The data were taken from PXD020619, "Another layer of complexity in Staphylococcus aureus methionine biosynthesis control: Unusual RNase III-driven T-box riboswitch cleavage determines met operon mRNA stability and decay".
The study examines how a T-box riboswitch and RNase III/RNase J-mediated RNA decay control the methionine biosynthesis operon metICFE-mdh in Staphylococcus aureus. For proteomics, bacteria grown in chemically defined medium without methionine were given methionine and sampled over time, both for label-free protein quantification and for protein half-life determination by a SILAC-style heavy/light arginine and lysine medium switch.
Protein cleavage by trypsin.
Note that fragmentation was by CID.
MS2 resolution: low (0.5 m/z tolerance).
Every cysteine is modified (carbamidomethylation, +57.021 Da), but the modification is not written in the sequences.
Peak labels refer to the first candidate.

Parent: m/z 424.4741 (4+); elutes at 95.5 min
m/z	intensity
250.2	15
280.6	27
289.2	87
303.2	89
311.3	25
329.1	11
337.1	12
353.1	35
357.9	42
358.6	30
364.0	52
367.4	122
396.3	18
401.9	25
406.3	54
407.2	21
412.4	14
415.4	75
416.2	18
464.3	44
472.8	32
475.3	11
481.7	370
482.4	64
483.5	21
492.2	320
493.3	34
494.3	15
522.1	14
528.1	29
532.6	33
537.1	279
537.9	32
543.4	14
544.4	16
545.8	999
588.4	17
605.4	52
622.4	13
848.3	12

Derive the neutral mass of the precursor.
The calculation (m/z − 1.00728) × 4 returns 1693.867 Da.

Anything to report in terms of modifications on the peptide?
Yes: a heavy SILAC label on K14.

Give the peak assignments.
* 303.2 = b5²⁺
* 311.3 = b3-H2O
* 367.4 = b6²⁺
* 464.3 = a4
* 481.7 = y8²⁺ or b8²⁺
* 492.2 = b4
* 493.3 = b4 iso1
* 528.1 = y13³⁺
* 537.1 = y9-H2O²⁺
* 545.8 = y9²⁺
* 605.4 = b5

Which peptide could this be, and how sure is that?
ITNYIQDLASHFHK[+8.0142] [99%]

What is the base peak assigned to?
m/z 545.8 corresponds to y9²⁺, i.e. the last 9 residues (QDLASHFHK), charge 2+.

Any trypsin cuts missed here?
Zero.

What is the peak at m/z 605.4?
Ion b5 is the peak at m/z 605.4: the first 5 residues (ITNYI), charge 1+.